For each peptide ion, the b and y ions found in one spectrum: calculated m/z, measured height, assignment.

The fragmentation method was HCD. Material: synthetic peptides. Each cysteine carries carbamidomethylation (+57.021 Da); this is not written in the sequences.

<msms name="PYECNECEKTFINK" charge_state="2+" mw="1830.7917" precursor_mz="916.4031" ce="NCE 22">
<mz>147.113 261.123 261.156 374.240 390.166 521.308 550.197 622.356 721.824 750.451 786.345 793.282 843.350 867.877 1039.524 1082.355 1210.450 1442.640 1458.566 1571.651</mz>
<intensity>14 21 100 34 30 26 19 31 27 17 83 16 48 45 18 21 25 23 21 52</intensity>
<ann>"y1" "b2" "y2" "y3" "b3" "y4" "b4" "y5" "y11++" "y6" "y12++" "b6" "b13++" "y13++" "y8" "b8" "b9" "y11" "b11" "b12"</ann>
</msms>

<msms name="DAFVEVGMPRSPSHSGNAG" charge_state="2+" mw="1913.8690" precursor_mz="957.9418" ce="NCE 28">
<mz>187.071 261.119 318.141 334.140 433.208 533.755 542.232 562.251 599.275 627.786 629.264 661.319 677.320 718.341 726.317 741.841 755.859 791.376 799.375 813.349 827.886 849.381 864.910 884.907 900.428 920.426 969.450 1066.502 1102.535 1189.567 1197.543 1254.564 1353.633 1373.652 1482.675 1510.711</mz>
<intensity>11 2 1 100 46 4 12 59 2 9 3 17 22 34 11 30 12 28 20 6 10 15 28 44 18 53 4 86 6 8 14 61 21 5 11 2</intensity>
<ann>"b2" "y3" "y4" "b3" "b4" "y11++" "y6" "b5" "y12++" "y13++" "y7" "b6" "y14++" "b7" "y8" "y15++" "b14++" "y16++" "b15++" "y9" "b16++" "b8" "y17++" "b17++" "y18++" "b18++" "y10" "y11" "b10" "b11" "y12" "y13" "y14" "b13" "y15" "b14"</ann>
</msms>

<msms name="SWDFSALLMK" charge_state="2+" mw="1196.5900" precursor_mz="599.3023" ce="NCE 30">
<mz>147.113 274.119 278.153 389.146 391.237 504.321 575.359 662.391 809.459 924.486</mz>
<intensity>4 47 10 19 12 6 6 21 30 100</intensity>
<ann>"y1" "b2" "y2" "b3" "y3" "y4" "y5" "y6" "y7" "y8"</ann>
</msms>

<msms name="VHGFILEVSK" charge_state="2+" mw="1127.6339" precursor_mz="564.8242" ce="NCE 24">
<mz>147.113 234.145 237.135 294.156 333.213 441.224 462.256 515.290 554.309 575.340 667.393 688.424 796.435 835.492 892.514 895.504 982.536</mz>
<intensity>4 8 62 5 5 4 2 71 3 4 1 7 7 7 100 7 3</intensity>
<ann>"y1" "y2" "b2" "b3" "y3" "b4" "y4" "y9++" "b5" "y5" "b6" "y6" "b7" "y7" "y8" "b8" "b9"</ann>
</msms>

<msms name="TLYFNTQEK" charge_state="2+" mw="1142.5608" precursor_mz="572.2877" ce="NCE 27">
<mz>147.113 215.139 276.155 378.202 404.214 465.222 505.262 521.764 619.305 639.314 766.373 929.436 1042.520</mz>
<intensity>5 35 2 6 2 10 3 1 19 1 38 100 3</intensity>
<ann>"y1" "b2" "y2" "b3" "y3" "y7++" "y4" "y8++" "y5" "b5" "y6" "y7" "y8"</ann>
</msms>

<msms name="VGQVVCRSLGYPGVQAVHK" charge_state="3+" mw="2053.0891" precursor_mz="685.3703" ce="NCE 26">
<mz>147.113 157.097 284.172 285.156 384.224 418.243 443.732 454.277 483.293 499.775 500.274 528.285 528.785 582.336 610.316 628.343 643.323 658.843 681.404 706.394 738.426 786.409 835.478 835.943 885.478 885.970 949.507 954.499 978.018 998.542 999.540 1055.563 1056.562 1219.625</mz>
<intensity>4 4 5 23 11 100 3 3 4 8 8 3 17 5 16 3 3 3 3 4 12 25 88 45 37 36 4 3 20 3 7 15 24 36</intensity>
<ann>"y1" "b2" "y2" "b3" "b4" "y8++" "b8++" "y4" "b5" "y9++" "b9++" "y10++" "b10++" "y5" "b11++" "y12++" "b6" "b12++" "y6" "y13++" "y7" "y14++" "y8" "y15++" "y16++" "b17++" "y17++" "b18++" "y18++" "y9" "b9" "y10" "b10" "b11"</ann>
</msms>

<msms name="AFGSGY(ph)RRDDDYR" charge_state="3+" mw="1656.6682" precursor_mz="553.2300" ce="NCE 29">
<mz>175.119 219.113 276.134 338.182 453.209 488.213 545.727 568.236 603.240 648.262 660.754 683.263 691.778 720.289 742.286 793.823</mz>
<intensity>3 11 1 71 5 1 7 5 11 6 100 3 7 73 1 8</intensity>
<ann>"y1" "b2" "b3" "y2" "y3" "b8++" "b9++" "y4" "b10++" "y9++" "b11++" "y5" "y10++" "y11++" "b12++" "y12++"</ann>
</msms>

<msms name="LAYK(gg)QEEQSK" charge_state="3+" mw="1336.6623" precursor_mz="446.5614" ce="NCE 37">
<mz>147.113 185.128 234.145 362.203 491.246 495.746 577.278 590.330 620.289 748.347 990.485</mz>
<intensity>47 65 100 42 50 9 8 7 76 96 24</intensity>
<ann>"y1" "b2" "y2" "y3" "y4" "y7++" "y8++" "b4" "y5" "y6" "y7"</ann>
</msms>

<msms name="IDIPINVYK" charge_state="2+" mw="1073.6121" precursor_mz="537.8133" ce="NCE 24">
<mz>147.113 229.118 310.176 342.202 367.216 423.758 523.287 636.372 733.424 846.508 961.535</mz>
<intensity>1 26 2 13 9 17 2 3 100 21 16</intensity>
<ann>"y1" "b2" "y2" "b3" "y6++" "y7++" "y4" "y5" "y6" "y7" "y8"</ann>
</msms>

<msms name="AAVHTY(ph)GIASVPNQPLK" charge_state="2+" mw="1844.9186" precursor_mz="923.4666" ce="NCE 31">
<mz>147.113 357.250 379.209 480.257 696.404 723.286 780.308 795.472 802.895 852.429 882.504 893.392 953.541 964.429 1123.647 1150.529 1361.625 1366.677 1467.724 1489.683</mz>
<intensity>9 67 24 14 100 9 6 7 44 8 18 21 24 20 13 25 6 8 16 18</intensity>
<ann>"y1" "y3" "b4" "b5" "y6" "b6" "b7" "y7" "y14++" "y15++" "y8" "b8" "y9" "b9" "y11" "b11" "b13" "y12" "y13" "b14"</ann>
</msms>

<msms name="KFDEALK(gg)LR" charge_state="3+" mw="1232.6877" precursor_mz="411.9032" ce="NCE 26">
<mz>175.119 265.674 276.171 288.203 322.216 357.735 391.198 473.753 520.240 530.341 591.277 643.425 704.361 714.462 843.505 946.499 958.532</mz>
<intensity>19 6 3 75 12 2 9 2 27 100 58 28 17 6 1 1 2</intensity>
<ann>"y1" "y3++" "b2" "y2" "y4++" "y5++" "b3" "b7++" "b4" "y3" "b5" "y4" "b6" "y5" "y6" "b7" "y7"</ann>
</msms>